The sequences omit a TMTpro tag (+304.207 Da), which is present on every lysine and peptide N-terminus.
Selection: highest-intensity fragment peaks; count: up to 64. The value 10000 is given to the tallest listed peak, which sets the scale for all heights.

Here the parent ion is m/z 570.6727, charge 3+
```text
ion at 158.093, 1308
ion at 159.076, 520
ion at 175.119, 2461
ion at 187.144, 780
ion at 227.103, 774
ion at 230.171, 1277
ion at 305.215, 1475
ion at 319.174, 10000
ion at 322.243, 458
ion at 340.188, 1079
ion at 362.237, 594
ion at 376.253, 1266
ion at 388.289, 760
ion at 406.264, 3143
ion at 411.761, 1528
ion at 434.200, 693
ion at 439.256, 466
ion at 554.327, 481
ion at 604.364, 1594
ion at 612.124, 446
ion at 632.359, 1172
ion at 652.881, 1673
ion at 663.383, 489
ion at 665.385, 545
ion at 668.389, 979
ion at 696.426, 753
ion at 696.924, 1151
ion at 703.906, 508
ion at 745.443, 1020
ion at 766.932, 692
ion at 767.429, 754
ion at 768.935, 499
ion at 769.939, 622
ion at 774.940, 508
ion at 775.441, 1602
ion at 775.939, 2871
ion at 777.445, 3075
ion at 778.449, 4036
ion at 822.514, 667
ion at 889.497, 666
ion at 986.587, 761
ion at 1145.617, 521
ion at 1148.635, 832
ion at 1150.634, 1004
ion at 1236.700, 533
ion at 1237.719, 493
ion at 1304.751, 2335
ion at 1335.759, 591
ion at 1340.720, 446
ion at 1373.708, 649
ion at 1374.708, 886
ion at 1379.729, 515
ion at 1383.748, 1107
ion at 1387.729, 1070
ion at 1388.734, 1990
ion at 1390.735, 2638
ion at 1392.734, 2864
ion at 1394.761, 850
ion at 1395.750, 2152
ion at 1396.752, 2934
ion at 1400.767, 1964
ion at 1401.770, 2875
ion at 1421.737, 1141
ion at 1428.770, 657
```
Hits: {"TPELVKDGSR": "99%"}
Modifications: only the fixed ones
Calculated monoisotopic mass: 1708.9969 Da
Precursor error: -0.4 ppm
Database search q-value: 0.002
Taxon: Mus musculus
Observed mass: 1708.996 Da
Annotated peaks: 319.174: y3, 406.264: b1, 175.119: y1, 1304.751: y9, 652.881: y9^2+, 604.364: a3, 305.215: intact tag, 158.093: y1-NH3, 632.359: b3, 696.924: b7^2+ M+1, 340.188: internal-PEL, 745.443: b4, 986.587: internal-PELVKD, 696.426: b7^2+, 434.200: y4, 439.256: internal-PELV

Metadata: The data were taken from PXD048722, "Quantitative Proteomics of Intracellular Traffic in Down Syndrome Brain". The sample was sourced from Mus musculus. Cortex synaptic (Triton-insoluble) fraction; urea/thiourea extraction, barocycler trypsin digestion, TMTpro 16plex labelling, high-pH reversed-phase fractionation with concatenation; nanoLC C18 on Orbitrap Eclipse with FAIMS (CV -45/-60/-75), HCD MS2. The sample: strain: Ts65Dn x B6C3F1 offspring; material: cerebral cortex synaptic fraction; extract: Triton-insoluble synaptic fraction. Enzyme used for proteolysis: trypsin.